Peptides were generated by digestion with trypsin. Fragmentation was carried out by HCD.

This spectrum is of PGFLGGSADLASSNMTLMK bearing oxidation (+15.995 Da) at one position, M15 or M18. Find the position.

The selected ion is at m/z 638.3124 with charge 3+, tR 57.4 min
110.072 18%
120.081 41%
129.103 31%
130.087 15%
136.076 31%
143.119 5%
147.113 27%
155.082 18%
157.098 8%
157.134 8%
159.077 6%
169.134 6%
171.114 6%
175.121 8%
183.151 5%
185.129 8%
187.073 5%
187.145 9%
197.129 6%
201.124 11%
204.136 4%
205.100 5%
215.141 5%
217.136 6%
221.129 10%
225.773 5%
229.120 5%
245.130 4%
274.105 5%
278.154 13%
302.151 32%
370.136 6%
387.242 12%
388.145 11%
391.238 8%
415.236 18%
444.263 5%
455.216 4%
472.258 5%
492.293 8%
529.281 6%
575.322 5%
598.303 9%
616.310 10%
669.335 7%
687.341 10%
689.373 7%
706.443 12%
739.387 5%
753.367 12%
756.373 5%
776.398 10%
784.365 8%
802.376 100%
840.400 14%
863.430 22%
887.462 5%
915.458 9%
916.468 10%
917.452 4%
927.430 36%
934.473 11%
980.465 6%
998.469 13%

Ion evidence (y2 at 278.154 and y3 at 391.238) fits M15, not M18. The site is M15: PGFLGGSADLASSNM[Oxidation]TLMK.

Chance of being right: 99%
Assigned peaks:
- 120.081: Imm-F
- 129.103: y1-H2O
- 130.087: y1-NH3
- 143.119: internal LG-CO
- 147.113: y1
- 155.082: b2
- 157.134: internal LA-CO
- 159.077: internal SA
- 171.114: internal LG
- 185.129: internal LA
- 187.073: internal AD
- 187.145: internal TL-CO
- 197.129: internal TL-H2O
- 201.124: internal DL-CO
- 205.100: internal GF
- 215.141: internal TL
- 229.120: internal DL
- 274.105: internal SAD
- 278.154: y2
- 302.151: b3
- 387.242: a4
- 391.238: y3
- 415.236: b4
- 444.263: a5
- 455.216: y8-H2O 2+
- 472.258: b5
- 529.281: b6
- 575.322: y5-CH4SO
- 598.303: b7-H2O
- 616.310: b7
- 669.335: b8-H2O
- 687.341: b8
- 753.367: y6
- 776.398: y7-CH4SO
- 784.365: b9-H2O
- 802.376: b9
- 840.400: y7
- 863.430: y8-CH4SO
- 887.462: a10
- 915.458: b10
- 927.430: y8
- 934.473: y9-CH4SO
- 980.465: y9-H2O
- 998.469: y9